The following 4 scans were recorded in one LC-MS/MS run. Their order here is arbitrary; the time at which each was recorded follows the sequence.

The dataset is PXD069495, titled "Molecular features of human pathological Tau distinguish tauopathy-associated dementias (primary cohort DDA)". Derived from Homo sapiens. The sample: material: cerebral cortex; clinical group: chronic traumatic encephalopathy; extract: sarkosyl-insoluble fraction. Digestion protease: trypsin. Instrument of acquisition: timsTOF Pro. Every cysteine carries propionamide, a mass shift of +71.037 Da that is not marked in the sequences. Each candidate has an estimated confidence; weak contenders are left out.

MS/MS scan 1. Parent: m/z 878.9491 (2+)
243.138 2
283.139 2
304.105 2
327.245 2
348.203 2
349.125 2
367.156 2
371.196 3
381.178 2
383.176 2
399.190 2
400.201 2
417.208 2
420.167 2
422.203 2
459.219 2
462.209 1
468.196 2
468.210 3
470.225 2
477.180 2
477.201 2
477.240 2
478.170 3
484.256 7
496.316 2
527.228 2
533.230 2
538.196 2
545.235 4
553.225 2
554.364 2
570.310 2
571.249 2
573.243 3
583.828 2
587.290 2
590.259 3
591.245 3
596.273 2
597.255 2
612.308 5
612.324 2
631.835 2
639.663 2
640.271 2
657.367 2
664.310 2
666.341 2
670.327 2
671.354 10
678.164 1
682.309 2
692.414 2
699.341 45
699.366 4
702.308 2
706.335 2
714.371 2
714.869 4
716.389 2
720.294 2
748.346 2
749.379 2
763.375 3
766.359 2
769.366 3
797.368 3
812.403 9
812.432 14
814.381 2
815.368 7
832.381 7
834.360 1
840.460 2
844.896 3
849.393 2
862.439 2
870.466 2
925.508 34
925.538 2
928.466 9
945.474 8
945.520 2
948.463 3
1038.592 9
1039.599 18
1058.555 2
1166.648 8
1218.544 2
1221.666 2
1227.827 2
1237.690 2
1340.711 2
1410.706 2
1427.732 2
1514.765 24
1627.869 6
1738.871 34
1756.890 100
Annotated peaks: y4 (484.256); y5 (612.308); y6 (699.341); y7 (812.432); y8 (925.508); y9 (1038.592); y10 (1166.648); y10^2 (583.828); y11 (1340.711); y12 (1427.732); y12^2 (714.371); y13 (1514.765); y14 (1627.869); b2 (243.138); b5 (591.245); b7 (832.381); b8 (945.474); b9 (1058.555); b12 (1410.706); y6-17 (682.309); y13-17^2 (749.379); b4-18 (399.190); b5-18 (573.243); b7-18 (814.381); b7-17 (815.368); b14-17^2 (797.368); precursor (1756.890); internal SSCQ (477.180)
Putative peptide: ELSSCQLLISQHEAK
Probability correct: 99%
Recorded at 41.2 min

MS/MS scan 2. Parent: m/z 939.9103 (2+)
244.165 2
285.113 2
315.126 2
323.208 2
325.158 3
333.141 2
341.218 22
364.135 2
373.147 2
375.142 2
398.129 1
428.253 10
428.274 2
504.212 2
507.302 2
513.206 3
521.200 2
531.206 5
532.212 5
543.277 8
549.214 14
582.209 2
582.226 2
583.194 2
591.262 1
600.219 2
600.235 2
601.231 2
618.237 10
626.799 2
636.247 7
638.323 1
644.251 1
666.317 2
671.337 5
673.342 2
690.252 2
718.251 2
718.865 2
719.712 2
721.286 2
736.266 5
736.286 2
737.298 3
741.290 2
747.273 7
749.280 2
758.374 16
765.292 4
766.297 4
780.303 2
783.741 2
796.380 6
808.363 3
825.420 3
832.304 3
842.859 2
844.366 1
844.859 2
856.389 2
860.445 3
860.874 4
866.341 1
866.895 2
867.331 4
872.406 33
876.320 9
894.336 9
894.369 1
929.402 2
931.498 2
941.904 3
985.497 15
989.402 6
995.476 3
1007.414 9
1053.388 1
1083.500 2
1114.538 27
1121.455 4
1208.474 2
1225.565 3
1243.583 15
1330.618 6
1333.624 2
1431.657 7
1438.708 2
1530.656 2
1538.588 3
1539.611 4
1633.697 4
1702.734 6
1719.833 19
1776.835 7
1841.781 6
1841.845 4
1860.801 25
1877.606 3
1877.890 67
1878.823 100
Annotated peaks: y2 (244.165); y3 (341.218); y4 (428.253); y5 (543.277); y6 (671.337); y7 (758.374); y8 (872.406); y9 (985.497); y10 (1114.538); y11 (1243.583); y12 (1330.618); y13 (1431.657); y15 (1633.697); y16^2 (860.874); b4 (333.141); b6 (549.214); b7 (636.247); b8 (765.292); b9 (894.336); b10 (1007.414); b11 (1121.455); b12 (1208.474); b15 (1538.588); y3-18 (323.208); y11-18 (1225.565); y15-18^2 (808.363); y16-18 (1702.734); b4-18 (315.126); b6-18 (531.206); b7-18 (618.237); b8-18 (747.273); b9-18 (876.320); b10-18 (989.402); a8 (737.298); a9 (866.341); precursor (1878.823)
Putative peptide: SASSDTSEELNSQDSPPK
Probability correct: 99%
Recorded at 24.6 min

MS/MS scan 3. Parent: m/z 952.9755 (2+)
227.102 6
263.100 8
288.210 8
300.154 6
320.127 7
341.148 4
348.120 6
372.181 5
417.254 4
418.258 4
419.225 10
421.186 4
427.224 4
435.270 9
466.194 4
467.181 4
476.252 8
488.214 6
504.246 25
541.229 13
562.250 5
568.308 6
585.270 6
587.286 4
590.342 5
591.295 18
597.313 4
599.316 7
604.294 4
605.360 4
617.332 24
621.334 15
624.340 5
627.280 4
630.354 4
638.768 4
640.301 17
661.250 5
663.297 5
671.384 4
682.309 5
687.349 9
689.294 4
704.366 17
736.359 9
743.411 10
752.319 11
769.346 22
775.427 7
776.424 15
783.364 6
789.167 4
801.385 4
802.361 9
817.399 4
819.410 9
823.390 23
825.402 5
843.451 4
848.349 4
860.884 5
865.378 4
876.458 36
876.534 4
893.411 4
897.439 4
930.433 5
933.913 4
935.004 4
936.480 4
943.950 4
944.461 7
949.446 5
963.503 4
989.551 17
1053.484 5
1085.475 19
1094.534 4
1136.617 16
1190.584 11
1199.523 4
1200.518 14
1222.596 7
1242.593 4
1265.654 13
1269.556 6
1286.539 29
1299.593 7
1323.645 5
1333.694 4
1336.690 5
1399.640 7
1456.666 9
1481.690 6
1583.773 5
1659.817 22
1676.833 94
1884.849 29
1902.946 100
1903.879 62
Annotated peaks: y4 (591.295); y5 (704.366); y6 (775.427); y7 (876.458); y8 (989.551); y9 (1136.617); y10 (1265.654); y11 (1336.690); y14 (1676.833); b6 (640.301); b7 (769.346); y5-17 (687.349); y14-17 (1659.817); b7-17 (752.319); precursor-17^2 (944.461); internal PEN (341.148); internal PENAE (541.229)
Putative peptide: IDPENAEFLTALCELR
Probability correct: 99%
Recorded at 93.4 min

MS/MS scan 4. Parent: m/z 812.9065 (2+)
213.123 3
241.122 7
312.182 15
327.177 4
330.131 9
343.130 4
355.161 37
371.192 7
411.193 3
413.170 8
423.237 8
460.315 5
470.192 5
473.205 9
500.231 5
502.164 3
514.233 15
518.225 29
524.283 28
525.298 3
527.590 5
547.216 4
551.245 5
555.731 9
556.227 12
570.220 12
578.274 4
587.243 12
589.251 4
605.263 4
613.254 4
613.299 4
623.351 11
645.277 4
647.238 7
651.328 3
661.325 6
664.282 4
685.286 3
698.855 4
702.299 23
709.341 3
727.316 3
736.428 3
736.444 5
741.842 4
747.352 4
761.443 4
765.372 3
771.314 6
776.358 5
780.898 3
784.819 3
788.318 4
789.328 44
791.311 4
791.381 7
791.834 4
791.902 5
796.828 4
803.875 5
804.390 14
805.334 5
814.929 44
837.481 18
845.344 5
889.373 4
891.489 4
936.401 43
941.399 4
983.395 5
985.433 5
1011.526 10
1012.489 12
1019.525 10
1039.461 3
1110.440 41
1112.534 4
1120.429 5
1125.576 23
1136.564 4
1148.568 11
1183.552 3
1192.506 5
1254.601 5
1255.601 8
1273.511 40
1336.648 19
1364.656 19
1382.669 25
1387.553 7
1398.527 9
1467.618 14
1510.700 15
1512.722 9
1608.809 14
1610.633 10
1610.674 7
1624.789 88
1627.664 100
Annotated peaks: y3 (423.237); y4 (524.283); y5 (623.351); y6 (736.428); y7 (837.481); y8 (1011.526); y9 (1125.576); y10 (1254.601); y11 (1382.669); b3 (371.192); b4 (500.231); b6 (788.318); b7 (889.373); y11-18 (1364.656); y12-18^2 (747.352); b8-17 (985.433); precursor-17^2 (804.390); precursor (1624.789)
Putative peptide: LEQENCTLVTTFR
Probability correct: 99%
Probable second peptide in the scan: LCSTEEETAELLSK, 2+, precursor 812.40. Ions: y4 (460.315); y7 (761.443); y9 (1019.525); y10 (1148.568); y12 (1336.648); y13 (1510.700)
Recorded at 52.7 min